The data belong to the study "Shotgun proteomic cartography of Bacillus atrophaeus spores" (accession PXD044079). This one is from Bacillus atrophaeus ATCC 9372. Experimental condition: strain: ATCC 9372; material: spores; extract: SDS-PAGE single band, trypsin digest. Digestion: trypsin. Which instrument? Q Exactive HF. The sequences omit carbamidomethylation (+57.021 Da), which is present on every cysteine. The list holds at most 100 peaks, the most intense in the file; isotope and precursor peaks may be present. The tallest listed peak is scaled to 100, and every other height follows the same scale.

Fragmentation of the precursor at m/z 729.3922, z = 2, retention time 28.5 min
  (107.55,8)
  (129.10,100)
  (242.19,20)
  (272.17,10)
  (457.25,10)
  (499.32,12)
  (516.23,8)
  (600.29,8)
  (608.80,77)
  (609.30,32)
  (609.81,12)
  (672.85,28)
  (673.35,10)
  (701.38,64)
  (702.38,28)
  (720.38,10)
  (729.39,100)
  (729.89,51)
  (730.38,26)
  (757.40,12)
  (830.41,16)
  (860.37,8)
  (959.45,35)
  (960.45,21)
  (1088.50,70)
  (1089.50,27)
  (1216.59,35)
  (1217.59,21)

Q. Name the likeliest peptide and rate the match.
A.
* LKKEEEPFANPR - very strong, 99%

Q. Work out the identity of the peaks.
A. 729.39 is p²⁺; 608.80 is y10²⁺; 1088.50 is y9; 701.38 is y6; 1216.59 is y10; 959.45 is y8; 609.30 is y10²⁺ M+1; 672.85 is y11²⁺; 702.38 is y6 M+1; 1089.50 is y9 M+1; 1217.59 is y10 M+1; 960.45 is y8 M+1; 242.19 is b2; 830.41 is y7; 499.32 is b4; 609.81 is y10²⁺ M+2; 757.40 is b6; 673.35 is y11²⁺ M+1; 272.17 is y2; 457.25 is y4; 720.38 is p-H2O²⁺; 516.23 is internal KEEE; 600.29 is y10-NH3²⁺

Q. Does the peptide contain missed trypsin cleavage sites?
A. The chain stayed uncut after K2 and K3, which makes 2.

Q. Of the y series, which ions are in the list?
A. y2, y4, y6, y7, y8, y9, y10 and y11.